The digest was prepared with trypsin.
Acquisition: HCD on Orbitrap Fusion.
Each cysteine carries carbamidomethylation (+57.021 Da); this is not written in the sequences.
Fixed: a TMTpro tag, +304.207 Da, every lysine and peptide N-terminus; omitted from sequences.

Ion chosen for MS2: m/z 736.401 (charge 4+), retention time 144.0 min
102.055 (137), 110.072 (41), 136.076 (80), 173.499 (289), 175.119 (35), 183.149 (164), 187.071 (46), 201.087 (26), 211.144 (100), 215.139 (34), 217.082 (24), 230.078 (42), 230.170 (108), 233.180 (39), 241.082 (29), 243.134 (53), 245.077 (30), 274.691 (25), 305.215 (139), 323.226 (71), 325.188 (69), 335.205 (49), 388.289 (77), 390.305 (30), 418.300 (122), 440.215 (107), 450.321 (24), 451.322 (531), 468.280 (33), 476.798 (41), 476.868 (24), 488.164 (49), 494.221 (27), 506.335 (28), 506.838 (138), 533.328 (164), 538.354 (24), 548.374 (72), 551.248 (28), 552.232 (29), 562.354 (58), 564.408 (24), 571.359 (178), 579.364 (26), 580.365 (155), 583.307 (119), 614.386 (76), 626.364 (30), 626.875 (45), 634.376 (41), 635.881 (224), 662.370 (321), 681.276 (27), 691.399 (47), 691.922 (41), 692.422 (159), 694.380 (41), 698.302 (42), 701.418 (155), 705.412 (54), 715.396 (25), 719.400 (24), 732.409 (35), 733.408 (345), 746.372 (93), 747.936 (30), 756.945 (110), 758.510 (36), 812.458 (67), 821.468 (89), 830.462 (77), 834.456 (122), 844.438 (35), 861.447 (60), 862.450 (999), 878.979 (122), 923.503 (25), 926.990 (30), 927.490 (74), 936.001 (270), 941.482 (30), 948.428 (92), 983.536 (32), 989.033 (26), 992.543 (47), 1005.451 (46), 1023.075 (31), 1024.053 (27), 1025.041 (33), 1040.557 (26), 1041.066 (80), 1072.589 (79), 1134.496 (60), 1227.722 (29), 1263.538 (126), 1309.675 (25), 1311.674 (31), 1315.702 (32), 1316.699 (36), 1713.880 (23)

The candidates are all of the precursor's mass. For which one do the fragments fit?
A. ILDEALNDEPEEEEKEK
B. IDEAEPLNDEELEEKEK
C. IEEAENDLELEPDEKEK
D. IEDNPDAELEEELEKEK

Final answer: B, IDEAEPLNDEELEEKEK.

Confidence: 0.90
Annotated peaks:
451.322,y1
580.365,y2
506.838,y3++
571.359,y4++
635.881,y5++
692.422,y6++
756.945,y7++
821.468,y8++
878.979,y9++
936.001,y10++
992.543,y11++
1041.066,y12++
694.380,y12+++
418.300,b1
533.328,b2
662.370,b3
733.408,b4
862.450,b5
1072.589,b7
562.354,y2-H2O
626.875,y5-H2O++
747.936,y7-H2O++
812.458,y8-H2O++
926.990,y10-H2O++
927.490,y10-NH3++
983.536,y11-H2O++
715.396,b4-H2O
844.438,b5-H2O
390.305,a1
634.376,a3
705.412,a4
834.456,a5
183.149,internal PL-CO
201.087,internal EA
211.144,internal PL
215.139,internal EL-CO
217.082,internal DE-CO
230.078,internal ND
243.134,internal EL
245.077,internal DE
325.188,internal PLN
440.215,internal PLND
488.164,internal NDEE
691.399,internal EEK
698.302,internal PLNDEE
102.055,Imm-E
305.215,intact tag